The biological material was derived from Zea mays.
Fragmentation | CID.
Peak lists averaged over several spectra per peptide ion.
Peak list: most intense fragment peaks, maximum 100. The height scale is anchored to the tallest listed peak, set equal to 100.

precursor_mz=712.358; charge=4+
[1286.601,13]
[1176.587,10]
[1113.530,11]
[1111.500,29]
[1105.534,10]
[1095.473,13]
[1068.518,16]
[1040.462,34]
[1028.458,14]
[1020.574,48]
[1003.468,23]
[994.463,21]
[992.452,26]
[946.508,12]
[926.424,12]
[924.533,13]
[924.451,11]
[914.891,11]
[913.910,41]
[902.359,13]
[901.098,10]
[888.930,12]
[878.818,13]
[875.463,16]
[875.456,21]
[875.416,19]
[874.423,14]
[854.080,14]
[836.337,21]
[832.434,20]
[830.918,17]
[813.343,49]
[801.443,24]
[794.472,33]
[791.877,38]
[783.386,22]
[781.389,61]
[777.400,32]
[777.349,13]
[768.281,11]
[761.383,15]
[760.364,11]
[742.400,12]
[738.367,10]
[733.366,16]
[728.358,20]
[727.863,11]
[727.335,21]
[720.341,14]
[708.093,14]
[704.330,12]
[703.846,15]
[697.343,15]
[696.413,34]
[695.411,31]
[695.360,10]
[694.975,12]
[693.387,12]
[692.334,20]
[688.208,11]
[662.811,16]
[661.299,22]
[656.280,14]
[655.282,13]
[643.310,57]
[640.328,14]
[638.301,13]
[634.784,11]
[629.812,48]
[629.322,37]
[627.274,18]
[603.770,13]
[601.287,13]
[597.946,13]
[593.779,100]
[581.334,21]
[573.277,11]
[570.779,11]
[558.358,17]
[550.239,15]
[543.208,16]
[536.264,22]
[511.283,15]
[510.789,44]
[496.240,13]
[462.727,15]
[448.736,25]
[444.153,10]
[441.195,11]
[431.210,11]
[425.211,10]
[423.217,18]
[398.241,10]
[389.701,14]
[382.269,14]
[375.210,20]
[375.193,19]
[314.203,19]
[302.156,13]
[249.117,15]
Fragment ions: y5 (558.358), y6 +H (695.411), y7 +V (794.472), y9 +PE (1020.574), y9(2+) (510.789), y12(2+) +EED (697.343), y14(2+) +PA (781.389), y15(2+) +V (830.918), b4 (511.283), b5 +E (640.328), b6 +H (777.400), b7 +F (924.451), b7(2+) (462.727), b8(2+) +F (536.264), b9(2+) +D (593.779), b10(2+) +V (643.310), b13(2+) +PAE (791.877), b15(2+) +ED (913.910), b6-NH3 (760.364), parent-NH3(4+) (708.093), int(DPEV) (441.195), int(EEHF) (543.208)
Candidate: RKPEEHFFDVPAEEDPEVHLGQLK
Est. probability: 99%
Calculated monoisotopic mass: 2845.4035 Da